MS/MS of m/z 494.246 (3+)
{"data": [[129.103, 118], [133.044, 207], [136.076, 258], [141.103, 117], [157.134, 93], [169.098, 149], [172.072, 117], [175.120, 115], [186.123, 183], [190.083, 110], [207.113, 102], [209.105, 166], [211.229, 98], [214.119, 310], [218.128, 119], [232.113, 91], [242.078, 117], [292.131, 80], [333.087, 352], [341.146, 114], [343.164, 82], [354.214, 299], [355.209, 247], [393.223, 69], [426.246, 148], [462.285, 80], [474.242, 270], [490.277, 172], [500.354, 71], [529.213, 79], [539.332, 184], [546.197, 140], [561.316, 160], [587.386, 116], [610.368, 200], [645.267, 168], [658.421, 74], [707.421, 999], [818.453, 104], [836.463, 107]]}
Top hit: DGC[+57.0215]VNVEPALAHAK
P(correct): 0.99
Mods: carbamidomethylation on C3 | Chemical formula: C62H101N19O21S | From protein: D-amino acid dehydrogenase (dadA, Q579E2) | Residues: 170-183 | Measured neutral mass: 1479.716 Da
Matched peaks: y7 = 707.421 | b3 = 333.087 | int(VN) = 214.119 | y7^2 = 354.214 | y3 = 355.209 | C(cam) immonium = 133.044 | y6 = 610.368 | y5 = 539.332 | int(VN-CO) = 186.123 | int(PALAH) = 490.277 | b6 = 645.267 | int(AH) = 209.105 | int(PALAHA) = 561.316 | int(PA) = 169.098 | y4 = 426.246 | b5 = 546.197 | y1-H2O = 129.103 | int(PA-CO) = 141.103 | y8 = 836.463 | y8-H2O = 818.453 | int(ALAH) = 393.223

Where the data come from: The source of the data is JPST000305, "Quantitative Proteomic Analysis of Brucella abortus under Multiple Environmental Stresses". Organism(s): Brucella abortus. The protein sample was treated with trypsin for digestion. Data were collected on Q Exactive.